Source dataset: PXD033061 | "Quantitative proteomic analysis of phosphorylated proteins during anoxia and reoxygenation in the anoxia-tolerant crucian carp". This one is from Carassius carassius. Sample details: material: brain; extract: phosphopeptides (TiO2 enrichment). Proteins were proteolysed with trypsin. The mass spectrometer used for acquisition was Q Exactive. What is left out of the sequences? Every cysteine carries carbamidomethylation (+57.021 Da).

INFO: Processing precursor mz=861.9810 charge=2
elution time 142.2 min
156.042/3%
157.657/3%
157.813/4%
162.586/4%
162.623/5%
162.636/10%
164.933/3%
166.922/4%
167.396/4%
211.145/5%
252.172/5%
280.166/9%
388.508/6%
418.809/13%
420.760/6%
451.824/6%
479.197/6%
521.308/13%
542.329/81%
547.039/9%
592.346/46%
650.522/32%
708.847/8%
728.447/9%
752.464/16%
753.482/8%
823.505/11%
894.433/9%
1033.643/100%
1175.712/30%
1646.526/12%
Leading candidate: LGS(+79.97)PIAAPLAPIPGLQK, 0.90
PTMs: phosphorylation on S3; Molecular formula: C77H132N19O23P; Mass error: -0.4 ppm; From protein: PDZ and LIM domain protein 4 (pdlim4, A0A6P6IY72); Protein positions: 269-285; Measured neutral mass: 1721.947 Da
Labelled peaks: 211.145 internal PI; 521.308 b6-H3PO4; 542.329 y5; 592.346 b7-H3PO4; 752.464 y7; 823.505 y8; 1033.643 y10; 1175.712 y12